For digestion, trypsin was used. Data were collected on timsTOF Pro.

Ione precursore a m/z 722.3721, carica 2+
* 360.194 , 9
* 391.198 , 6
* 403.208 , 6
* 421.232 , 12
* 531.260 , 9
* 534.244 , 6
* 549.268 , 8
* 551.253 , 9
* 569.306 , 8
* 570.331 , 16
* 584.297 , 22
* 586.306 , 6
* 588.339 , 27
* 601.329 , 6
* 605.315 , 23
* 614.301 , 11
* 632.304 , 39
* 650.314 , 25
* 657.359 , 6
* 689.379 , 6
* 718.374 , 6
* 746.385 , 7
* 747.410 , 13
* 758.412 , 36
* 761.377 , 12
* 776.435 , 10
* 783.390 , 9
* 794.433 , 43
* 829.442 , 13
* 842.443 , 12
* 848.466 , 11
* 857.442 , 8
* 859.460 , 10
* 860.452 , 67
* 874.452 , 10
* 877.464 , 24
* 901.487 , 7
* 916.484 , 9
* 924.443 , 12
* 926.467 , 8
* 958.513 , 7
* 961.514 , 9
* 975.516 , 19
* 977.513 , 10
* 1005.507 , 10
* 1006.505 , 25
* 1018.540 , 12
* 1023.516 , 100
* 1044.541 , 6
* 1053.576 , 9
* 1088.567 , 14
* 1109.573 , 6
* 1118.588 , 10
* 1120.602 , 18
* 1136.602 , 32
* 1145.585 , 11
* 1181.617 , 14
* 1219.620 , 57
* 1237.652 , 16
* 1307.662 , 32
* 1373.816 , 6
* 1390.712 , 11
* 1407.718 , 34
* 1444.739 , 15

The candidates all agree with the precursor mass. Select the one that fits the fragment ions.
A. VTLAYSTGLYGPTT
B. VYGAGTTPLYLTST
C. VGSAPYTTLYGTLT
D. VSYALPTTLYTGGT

Final answer: B, VYGAGTTPLYLTST.

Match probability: 99%
Peak assignments:
421.232 y4
584.297 y5
794.433 y7
1181.617 y12
391.198 b4
549.268 b6
650.314 b7
860.452 b9
1023.516 b10
1136.602 b11
1237.652 b12
877.464 y8-H2O
531.260 b6-H2O
632.304 b7-H2O
842.443 b9-H2O
1005.507 b10-H2O
1118.588 b11-H2O
588.339 internal PLYLT